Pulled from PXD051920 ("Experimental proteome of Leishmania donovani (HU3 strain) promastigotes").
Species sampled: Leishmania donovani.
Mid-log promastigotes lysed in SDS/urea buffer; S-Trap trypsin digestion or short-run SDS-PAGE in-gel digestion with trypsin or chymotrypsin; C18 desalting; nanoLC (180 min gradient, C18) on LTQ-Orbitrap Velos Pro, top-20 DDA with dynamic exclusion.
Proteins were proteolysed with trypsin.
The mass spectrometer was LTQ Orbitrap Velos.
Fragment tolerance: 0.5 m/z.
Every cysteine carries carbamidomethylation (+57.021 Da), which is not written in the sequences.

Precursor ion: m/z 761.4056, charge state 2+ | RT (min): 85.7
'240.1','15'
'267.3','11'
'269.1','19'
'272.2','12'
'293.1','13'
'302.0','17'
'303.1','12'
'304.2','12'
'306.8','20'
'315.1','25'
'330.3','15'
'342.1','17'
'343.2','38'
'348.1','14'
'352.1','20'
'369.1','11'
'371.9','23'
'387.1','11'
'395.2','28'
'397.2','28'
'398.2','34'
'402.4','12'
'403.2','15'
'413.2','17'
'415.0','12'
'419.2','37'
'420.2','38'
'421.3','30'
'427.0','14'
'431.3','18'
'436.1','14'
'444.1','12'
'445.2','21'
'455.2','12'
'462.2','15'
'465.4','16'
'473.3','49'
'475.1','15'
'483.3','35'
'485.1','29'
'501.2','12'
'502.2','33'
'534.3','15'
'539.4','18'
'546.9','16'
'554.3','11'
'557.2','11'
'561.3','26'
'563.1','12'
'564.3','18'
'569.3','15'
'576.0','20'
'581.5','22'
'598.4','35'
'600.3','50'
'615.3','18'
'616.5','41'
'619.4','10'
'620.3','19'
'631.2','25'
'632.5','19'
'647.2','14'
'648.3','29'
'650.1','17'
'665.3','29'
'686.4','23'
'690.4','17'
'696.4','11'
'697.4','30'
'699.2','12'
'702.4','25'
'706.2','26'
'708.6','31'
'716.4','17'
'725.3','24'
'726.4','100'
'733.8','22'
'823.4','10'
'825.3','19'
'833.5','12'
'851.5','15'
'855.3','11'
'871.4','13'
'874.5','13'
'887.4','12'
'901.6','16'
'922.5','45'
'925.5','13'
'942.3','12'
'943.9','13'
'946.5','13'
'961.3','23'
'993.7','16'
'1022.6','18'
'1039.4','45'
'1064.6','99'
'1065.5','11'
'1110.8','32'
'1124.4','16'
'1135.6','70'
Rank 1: IVQAAPAEAAAAAPAAE
Probability correct: 0.99
Calculated mass: 1520.7835 Da
Mass error: +8.7 ppm
Matched intensity: 19%
Backbone bonds with an ion: 7 of 16
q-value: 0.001
Measured neutral mass: 1520.797 Da
Order not fixed by the main ion series: I1-A5, E8-A9, P14-E17
Fragment annotation:
ion	m/z
y4+	387.1
y7+ +AAA	600.3
y10+ +EAA	871.4
y11+ +A	942.3
y12+ +P	1039.4
b5+	483.3
b9+	851.5
b10+ +A	922.5
b12+ +AA	1064.6
b13+ +A	1135.6
b4-NH3+	395.2
b12+ 13C	1065.5